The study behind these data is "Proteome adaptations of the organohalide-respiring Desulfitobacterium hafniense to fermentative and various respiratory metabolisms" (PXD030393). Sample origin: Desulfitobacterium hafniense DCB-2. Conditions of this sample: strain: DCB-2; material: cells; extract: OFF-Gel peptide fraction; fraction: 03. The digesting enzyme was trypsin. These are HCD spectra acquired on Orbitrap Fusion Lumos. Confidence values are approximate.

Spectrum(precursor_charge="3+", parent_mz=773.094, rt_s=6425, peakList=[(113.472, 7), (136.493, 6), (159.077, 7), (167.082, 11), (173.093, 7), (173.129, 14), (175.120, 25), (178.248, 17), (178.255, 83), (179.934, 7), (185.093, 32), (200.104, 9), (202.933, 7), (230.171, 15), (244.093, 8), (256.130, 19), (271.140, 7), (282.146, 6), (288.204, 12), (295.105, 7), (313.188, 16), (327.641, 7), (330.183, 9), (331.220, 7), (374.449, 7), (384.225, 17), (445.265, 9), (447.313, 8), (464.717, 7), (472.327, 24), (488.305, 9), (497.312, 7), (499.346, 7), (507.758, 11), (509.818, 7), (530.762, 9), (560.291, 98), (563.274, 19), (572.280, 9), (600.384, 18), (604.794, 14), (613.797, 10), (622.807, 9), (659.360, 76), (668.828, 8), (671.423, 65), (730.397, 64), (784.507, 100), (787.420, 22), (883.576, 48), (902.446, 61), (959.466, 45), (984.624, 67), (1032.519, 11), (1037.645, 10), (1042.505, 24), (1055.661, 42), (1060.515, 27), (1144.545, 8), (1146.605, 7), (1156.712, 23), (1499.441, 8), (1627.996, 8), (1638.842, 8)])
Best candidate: [TMT6plex]-TNDVAGDGTTTATVLAQAIIR
ID confidence: 99%
Mods: a TMT 6/10/11-plex tag on the N-terminus | Formula: C95[13C]4H170N27[15N]O35 | Monoisotopic mass: 2316.2488 Da | Matched intensity: 71% | Backbone bonds with an ion: 19 of 20 | Protein: Chaperonin GroEL (groEL, B8FNT7) | Position in protein: 80-100 | Organism: Desulfitobacterium hafniense | Measured neutral mass: 2316.260 Da | Order not fixed by the main ion series: A18-I19
Ion assignments:
159.077: int GT
173.093: int TA
175.120: y1
200.104: int AQ
230.171: intact tag
244.093: int AGD
271.140: int AQA
288.204: y2
313.188: int LAQ
331.220: b1
384.225: int LAQA
445.265: b2
472.327: y4
560.291: b3
600.384: y5
659.360: b4
671.423: y6
730.397: b5
784.507: y7
787.420: b6
883.576: y8
902.446: b7
959.466: b8
984.624: y9
1032.519: a9
1037.645: y10-H2O
1042.505: b9-H2O
1055.661: y10
1060.515: b9
1144.545: b10-NH3
1156.712: y11